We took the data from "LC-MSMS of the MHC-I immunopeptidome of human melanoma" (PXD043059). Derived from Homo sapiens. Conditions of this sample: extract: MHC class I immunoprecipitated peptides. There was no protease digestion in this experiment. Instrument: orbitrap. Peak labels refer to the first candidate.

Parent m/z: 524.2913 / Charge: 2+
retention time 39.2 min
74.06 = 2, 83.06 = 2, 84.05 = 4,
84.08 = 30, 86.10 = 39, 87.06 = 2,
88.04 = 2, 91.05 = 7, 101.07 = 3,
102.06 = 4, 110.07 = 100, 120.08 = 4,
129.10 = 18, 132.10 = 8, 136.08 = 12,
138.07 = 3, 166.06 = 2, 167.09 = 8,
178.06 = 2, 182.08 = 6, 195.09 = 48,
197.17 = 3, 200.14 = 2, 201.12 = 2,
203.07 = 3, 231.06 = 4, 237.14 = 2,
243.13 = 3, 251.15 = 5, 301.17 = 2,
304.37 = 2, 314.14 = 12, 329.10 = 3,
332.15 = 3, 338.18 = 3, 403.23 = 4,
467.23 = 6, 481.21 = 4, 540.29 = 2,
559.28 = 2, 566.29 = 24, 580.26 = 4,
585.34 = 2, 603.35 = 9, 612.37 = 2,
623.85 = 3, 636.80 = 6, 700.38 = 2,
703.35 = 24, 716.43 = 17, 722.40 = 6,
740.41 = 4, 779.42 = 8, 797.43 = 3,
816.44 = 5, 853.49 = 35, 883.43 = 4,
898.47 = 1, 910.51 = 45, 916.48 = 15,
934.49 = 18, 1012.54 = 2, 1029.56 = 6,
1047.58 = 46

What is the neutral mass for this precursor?
1046.568 Da [(m/z − 1.00728) × 2].

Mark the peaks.
132.10: y1 +L
603.35: y5
716.43: y6 +I
853.49: y7 +H
910.51: y8 +G
195.09: b2 +HG
332.15: b3 +H
301.17: b5(2+) +IR
916.48: b8 +ISD
585.34: y5-18
314.14: b3-18
898.47: b8-18
167.09: a2
1047.58: precursor
201.12: int. IS
203.07: int. SD
251.15: int. HI
86.10: imm. L/I
88.04: imm. D
110.07: imm. H

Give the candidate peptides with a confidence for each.
HGHIRISDL - confident

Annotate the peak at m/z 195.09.
m/z 195.09 is labelled b2, which refers to the first 2 residues (HG), charge 1+.

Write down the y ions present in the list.
y1, y5, y6, y7 and y8.

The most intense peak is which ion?
The signal at m/z 110.07 corresponds to imm. H, namely the immonium ion of histidine.